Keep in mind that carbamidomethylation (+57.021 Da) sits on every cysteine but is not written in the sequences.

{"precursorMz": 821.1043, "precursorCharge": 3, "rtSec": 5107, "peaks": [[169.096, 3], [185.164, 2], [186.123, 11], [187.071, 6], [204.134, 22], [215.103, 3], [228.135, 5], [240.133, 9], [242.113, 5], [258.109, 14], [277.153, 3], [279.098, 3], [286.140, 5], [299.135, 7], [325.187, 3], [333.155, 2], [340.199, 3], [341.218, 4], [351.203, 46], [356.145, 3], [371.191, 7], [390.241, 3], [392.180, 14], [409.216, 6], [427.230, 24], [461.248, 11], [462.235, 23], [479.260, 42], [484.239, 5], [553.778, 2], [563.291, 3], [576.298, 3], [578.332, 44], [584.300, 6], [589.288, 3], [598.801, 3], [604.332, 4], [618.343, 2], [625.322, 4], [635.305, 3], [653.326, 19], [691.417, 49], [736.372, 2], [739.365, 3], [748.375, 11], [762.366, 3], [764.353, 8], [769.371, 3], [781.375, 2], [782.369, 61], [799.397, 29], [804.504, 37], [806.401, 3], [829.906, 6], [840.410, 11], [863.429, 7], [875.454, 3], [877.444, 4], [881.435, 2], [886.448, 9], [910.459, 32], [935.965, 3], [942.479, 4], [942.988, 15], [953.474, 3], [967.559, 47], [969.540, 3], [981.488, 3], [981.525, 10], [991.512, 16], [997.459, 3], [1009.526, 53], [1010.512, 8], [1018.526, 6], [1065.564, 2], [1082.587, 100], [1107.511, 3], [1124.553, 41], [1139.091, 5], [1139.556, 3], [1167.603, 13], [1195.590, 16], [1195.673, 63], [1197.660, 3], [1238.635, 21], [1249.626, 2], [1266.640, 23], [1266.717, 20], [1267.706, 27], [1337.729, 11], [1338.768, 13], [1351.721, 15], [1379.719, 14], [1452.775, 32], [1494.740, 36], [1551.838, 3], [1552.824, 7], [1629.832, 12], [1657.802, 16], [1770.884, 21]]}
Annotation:
- 204.134: y2 +GK
- 351.203: y3 +F
- 479.260: y4 +Q
- 240.133: y4++
- 578.332: y5 +V
- 691.417: y6 +L
- 804.504: y7 +L
- 967.559: y8 +Y
- 1082.587: y9 +D
- 1195.673: y10 +L
- 1266.717: y11 +A
- 1337.729: y12 +A
- 1452.775: y13 +D
- 1551.838: y14 +V
- 186.123: b2 +KG
- 340.199: b4 +PG
- 427.230: b5 +S
- 653.326: b7 +PE
- 782.369: b8 +E
- 910.459: b9 +K
- 1009.526: b10 +V
- 1124.553: b11 +D
- 1195.590: b12 +A
- 1266.640: b13 +A
- 1379.719: b14 +L
- 1494.740: b15 +D
- 1657.802: b16 +Y
- 1770.884: b17 +L
- 942.479: b18++ +L
- 461.248: y4-H2O
- 462.235: y4-NH3
- 1065.564: y9-NH3
- 169.096: b2-NH3
- 409.216: b5-H2O
- 635.305: b7-H2O
- 764.353: b8-H2O
- 991.512: b10-H2O
- 1107.511: b11-NH3
- 553.778: b11-H2O++
- 589.288: b12-H2O++
- 739.365: b15-NH3++
- 877.444: b17-NH3++
- 1167.603: a12
- 1238.635: a13
- 1351.721: a14
- 187.071: DA internal
- 215.103: VD internal
- 228.135: VQ internal
- 242.113: PGS internal
- 258.109: DAA internal
- 277.153: YL internal
- 279.098: DY internal
- 286.140: VDA internal
- 299.135: GPGS internal
- 333.155: QFG internal
- 341.218: LVQ internal
- 356.145: PEE internal
- 371.191: DAAL internal
- 390.241: YLL internal
- 392.180: LDY internal
- 484.239: PEEK internal
Best candidate: KGPGSPEEKVDAALDYLLVQFGK [confident]
Modifications: none | Elemental formula: C112H177N27O35 | Theoretical neutral mass: 2460.2900 Da | Precursor error: +0.4 ppm | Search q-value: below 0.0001 | From protein: Transaldolase (SMACR_05032, A0A8S9A325) | Residues: 62-84 | Taxon: Sordaria macrospora | Observed mass: 2460.291 Da

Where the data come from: Taxonomy: Sordaria macrospora. Sample conditions: strain: R19027 (wild type); genotype: wild type; genome: PRJNA391581; material: mycelium; time: 7 days; medium: BMM liquid medium; method: trypsin digestion, pH 8. The digestion used trypsin.